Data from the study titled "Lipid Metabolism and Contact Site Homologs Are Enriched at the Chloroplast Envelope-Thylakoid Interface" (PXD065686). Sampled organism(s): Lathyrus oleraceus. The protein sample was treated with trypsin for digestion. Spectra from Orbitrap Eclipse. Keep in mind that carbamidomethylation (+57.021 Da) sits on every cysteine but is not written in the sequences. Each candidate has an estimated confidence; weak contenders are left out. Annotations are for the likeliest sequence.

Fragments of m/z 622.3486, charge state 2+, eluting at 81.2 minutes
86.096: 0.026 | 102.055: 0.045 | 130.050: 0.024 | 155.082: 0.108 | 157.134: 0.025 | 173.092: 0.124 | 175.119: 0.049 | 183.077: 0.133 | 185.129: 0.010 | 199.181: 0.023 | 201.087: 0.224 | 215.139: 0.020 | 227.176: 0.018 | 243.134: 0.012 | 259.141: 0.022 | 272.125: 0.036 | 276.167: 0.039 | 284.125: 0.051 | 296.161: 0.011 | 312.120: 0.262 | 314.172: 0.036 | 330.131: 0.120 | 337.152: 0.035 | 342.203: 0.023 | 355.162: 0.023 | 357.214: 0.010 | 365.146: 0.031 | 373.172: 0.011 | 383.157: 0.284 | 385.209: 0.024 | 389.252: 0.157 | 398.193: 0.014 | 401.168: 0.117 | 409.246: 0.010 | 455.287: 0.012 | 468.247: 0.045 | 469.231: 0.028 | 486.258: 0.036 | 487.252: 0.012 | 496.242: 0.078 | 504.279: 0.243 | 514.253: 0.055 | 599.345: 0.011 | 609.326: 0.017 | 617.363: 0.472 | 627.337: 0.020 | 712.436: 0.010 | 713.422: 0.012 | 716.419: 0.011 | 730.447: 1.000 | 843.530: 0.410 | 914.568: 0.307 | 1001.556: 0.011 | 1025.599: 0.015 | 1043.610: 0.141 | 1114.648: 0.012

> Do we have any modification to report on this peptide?
The answer is no.

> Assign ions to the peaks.
m/z 730.447: y6
m/z 617.363: y5
m/z 843.530: y7
m/z 914.568: y8
m/z 383.157: b4-H2O
m/z 312.120: b3-H2O
m/z 504.279: y4
m/z 201.087: b2
m/z 389.252: y3
m/z 1043.610: y9
m/z 183.077: b2-H2O
m/z 173.092: a2
m/z 330.131: b3
m/z 401.168: b4
m/z 496.242: b5-H2O
m/z 514.253: b5
m/z 175.119: y1
m/z 102.055: a1
m/z 276.167: y2
m/z 314.172: internal-EAI
m/z 272.125: internal-AEA
m/z 486.258: a5
m/z 86.096: imm(L/I)
m/z 157.134: internal-AI-CO
m/z 385.209: internal-AEAI
m/z 342.203: internal-LLD
m/z 199.181: internal-IL-CO
m/z 259.141: y2-NH3
m/z 215.139: internal-IT
m/z 627.337: b6
m/z 227.176: internal-IL
m/z 609.326: b6-H2O
m/z 1025.599: y9-H2O
m/z 713.422: y6-NH3
m/z 487.252: y4-NH3
m/z 455.287: internal-ILLD
m/z 1114.648: y10
m/z 296.161: internal-EAI-H2O
m/z 373.172: a4
m/z 599.345: a6
m/z 185.129: internal-AI
m/z 357.214: y6-NH3²⁺
m/z 712.436: y6-H2O

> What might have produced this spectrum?
EAEAILLDITR [99%]

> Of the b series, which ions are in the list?
b2, b3, b4, b5 and b6.

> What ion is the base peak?
For m/z 730.447, the assignment is y6: the last 6 residues (LLDITR), charge 1+.

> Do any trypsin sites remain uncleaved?
Zero.

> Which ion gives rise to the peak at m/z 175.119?
m/z 175.119 = y1; the last residue (R), charge 1+.